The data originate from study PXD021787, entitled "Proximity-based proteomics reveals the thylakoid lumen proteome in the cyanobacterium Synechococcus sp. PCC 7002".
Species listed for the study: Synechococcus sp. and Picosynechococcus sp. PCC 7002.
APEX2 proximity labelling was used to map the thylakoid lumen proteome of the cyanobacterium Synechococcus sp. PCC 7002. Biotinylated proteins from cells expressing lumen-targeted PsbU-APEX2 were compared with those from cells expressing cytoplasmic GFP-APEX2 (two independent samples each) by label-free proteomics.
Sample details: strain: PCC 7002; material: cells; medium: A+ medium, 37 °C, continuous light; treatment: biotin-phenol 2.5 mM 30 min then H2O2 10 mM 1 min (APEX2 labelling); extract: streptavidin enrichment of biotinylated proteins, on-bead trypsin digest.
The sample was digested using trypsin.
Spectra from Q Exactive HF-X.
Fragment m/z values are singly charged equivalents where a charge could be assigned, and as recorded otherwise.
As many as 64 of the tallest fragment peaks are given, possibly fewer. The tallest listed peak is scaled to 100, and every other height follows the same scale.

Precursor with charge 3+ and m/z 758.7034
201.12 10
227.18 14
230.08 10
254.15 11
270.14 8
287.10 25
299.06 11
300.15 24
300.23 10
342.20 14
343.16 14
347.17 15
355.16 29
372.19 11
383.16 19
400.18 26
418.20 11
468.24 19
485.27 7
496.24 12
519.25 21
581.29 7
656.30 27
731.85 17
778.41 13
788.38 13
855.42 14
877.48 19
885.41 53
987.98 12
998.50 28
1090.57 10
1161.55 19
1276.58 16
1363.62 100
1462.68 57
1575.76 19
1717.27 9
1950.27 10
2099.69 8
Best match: DALGNDIIVSDYLQTHTAGDR
Confidence: confident, 99%
Molecular formula: C96H152N28O36
Intensity explained: 70%
Measured neutral mass: 2273.088 Da
Residues the ladder does not order: D1-L3, G4-I7, Y12-L13, Q14-T15, G19-R21
Peak labels: 347.17 -> y3, 418.20 -> y4, 519.25 -> y5, 656.30 -> y6, 885.41 -> y8, 1161.55 -> y10, 581.29 -> y10^2+, 1276.58 -> y11, 1363.62 -> y12, 1462.68 -> y13, 731.85 -> y13^2+, 1575.76 -> y14, 788.38 -> y14^2+, 987.98 -> y18^2+, 300.15 -> b3, 998.50 -> b10, 227.18 -> int II, 230.08 -> int ND, 287.10 -> int GND, 342.20 -> int DII, 343.16 -> int NDI, 400.18 -> int LGND